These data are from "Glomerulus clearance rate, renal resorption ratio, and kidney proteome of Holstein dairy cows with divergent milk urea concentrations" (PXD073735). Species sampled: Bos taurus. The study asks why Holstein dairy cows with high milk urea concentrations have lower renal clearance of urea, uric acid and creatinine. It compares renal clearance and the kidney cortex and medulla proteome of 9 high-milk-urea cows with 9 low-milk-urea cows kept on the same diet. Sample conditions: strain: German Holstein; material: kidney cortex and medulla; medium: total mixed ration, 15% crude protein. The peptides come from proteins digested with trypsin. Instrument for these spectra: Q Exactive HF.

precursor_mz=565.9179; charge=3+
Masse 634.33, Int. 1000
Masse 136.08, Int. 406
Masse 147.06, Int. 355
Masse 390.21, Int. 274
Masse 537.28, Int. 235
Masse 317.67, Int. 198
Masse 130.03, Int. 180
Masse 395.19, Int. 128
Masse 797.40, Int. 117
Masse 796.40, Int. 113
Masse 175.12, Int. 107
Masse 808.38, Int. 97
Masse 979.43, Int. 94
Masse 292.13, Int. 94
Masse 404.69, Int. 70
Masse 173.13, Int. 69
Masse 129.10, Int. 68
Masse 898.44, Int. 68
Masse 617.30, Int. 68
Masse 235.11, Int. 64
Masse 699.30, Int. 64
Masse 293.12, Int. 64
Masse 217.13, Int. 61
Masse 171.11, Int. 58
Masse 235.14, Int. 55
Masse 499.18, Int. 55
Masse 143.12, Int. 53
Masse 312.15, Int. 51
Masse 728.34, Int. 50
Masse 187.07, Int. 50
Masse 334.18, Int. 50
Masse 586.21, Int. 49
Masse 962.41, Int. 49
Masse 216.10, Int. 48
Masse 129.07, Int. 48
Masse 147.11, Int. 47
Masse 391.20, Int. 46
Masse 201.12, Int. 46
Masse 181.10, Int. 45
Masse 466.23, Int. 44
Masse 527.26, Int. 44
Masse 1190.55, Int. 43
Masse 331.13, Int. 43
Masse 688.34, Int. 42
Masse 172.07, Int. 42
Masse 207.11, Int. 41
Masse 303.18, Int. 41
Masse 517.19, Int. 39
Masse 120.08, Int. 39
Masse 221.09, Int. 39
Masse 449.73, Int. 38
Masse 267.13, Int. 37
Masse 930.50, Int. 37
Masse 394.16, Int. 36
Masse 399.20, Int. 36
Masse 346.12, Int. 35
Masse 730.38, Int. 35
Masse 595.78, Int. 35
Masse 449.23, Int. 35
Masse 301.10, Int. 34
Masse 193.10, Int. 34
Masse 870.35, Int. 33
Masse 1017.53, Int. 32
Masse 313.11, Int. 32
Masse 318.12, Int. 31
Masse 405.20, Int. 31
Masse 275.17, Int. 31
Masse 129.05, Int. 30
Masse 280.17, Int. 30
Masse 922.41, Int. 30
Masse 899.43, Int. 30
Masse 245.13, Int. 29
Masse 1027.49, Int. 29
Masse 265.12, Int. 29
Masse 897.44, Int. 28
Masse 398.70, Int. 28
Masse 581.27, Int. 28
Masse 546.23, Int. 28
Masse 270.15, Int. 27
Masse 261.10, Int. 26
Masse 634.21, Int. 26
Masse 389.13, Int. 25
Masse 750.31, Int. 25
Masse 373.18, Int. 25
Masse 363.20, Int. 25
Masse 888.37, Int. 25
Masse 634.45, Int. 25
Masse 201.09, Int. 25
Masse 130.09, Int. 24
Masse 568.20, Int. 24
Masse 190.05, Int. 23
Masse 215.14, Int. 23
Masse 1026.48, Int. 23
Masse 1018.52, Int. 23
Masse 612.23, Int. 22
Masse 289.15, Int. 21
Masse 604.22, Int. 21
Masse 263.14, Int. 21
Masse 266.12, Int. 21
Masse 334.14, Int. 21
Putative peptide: AGSDGESIGNC[Propionamide]PFSQR (prob. 99%)
Modified residues: propionamide on C11
Elemental formula: C68H106N22O27S
Monoisotopic mass: 1694.7318 Da
Backbone bonds with an ion: 13 of 15
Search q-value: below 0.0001
Order not fixed by the main ion series: A1-G2, G5-E6
Peak annotations:
y1+ +R: 175.12
y2+ +Q: 303.18
y3+ +S: 390.21
y4+ +F: 537.28
y5+ +P: 634.33
y5++: 317.67
y6+ +C[Propionamide]: 808.38
y6++: 404.69
y7+ +N: 922.41
y8+ +G: 979.43
b2+ +AG: 129.07
b3+ +S: 216.10
b4+ +D: 331.13
b6+ +GE: 517.19
b7+ +S: 604.22
b10+ +IGN: 888.37
y3-NH3+: 373.18
y5-NH3+: 617.30
y8-NH3+: 962.41
b4-H2O+: 313.11
b6-H2O+: 499.18
b7-H2O+: 586.21
b8-H2O+: 699.30
b10-H2O+: 870.35
IG-CO internal: 143.12
IG internal: 171.11
GN internal: 172.07
SI-CO internal: 173.13
GE internal: 187.07
SI internal: 201.12
FS-CO internal: 207.11
PF-CO internal: 217.13
FS internal: 235.11
PF internal: 245.13
GNC[Propionamide] internal: 346.12
SDGE internal: 389.13
immonium F: 120.08